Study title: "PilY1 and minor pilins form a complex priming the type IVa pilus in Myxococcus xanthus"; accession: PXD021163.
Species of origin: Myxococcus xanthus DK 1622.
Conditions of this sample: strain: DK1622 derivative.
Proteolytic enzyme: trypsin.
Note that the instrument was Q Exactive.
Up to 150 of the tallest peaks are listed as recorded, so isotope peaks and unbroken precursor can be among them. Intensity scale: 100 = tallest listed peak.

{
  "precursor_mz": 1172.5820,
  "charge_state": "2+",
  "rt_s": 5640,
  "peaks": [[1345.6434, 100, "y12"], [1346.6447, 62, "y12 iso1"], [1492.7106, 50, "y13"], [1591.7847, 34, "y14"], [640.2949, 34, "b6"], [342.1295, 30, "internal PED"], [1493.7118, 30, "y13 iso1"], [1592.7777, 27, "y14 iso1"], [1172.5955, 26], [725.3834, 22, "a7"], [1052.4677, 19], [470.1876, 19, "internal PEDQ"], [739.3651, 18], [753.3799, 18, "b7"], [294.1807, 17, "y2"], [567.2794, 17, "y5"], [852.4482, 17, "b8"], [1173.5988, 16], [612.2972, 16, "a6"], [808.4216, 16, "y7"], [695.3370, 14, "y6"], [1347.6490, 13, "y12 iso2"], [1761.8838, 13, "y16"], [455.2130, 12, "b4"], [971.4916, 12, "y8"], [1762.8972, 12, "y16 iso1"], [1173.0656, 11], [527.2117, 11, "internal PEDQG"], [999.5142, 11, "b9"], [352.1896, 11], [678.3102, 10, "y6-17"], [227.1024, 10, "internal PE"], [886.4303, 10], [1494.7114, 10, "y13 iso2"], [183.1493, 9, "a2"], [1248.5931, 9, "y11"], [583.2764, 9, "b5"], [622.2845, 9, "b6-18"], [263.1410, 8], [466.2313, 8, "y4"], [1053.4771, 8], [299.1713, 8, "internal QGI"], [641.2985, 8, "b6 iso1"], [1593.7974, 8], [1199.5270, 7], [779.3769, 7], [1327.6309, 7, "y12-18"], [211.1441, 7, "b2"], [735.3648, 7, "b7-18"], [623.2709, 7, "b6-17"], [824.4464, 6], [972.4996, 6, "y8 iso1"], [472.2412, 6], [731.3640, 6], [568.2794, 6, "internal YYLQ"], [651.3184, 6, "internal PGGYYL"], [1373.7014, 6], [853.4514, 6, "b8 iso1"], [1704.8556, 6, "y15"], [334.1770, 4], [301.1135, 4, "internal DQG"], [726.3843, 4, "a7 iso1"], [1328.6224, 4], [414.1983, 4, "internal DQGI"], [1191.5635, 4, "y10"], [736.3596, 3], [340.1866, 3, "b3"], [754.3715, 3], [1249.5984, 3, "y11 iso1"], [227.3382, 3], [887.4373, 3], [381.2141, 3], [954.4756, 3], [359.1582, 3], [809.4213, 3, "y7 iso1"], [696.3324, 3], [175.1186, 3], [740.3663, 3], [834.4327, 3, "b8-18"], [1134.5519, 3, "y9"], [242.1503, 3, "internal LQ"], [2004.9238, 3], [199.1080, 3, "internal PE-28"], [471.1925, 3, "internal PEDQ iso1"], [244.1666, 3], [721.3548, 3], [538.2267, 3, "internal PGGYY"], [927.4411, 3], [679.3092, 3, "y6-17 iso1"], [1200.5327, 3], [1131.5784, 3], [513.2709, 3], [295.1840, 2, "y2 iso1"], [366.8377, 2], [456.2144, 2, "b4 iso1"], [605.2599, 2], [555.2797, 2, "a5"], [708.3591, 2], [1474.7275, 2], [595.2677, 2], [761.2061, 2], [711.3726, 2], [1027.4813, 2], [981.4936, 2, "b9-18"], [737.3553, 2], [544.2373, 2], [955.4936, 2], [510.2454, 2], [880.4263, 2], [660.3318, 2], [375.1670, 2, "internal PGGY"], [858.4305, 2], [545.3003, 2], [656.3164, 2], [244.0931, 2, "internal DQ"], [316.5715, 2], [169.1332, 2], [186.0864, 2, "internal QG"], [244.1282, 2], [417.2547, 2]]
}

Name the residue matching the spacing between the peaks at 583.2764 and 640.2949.
The step is 57.0185; glycine (G) has residue mass 57.0215 and matches it.

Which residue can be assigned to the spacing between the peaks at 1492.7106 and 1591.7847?
Subtraction gives 99.0741, which matches the residue mass of valine (V) (99.0684).

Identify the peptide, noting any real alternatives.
{"LPEDQGIVFPGGYYLQTGDFK": "very high"}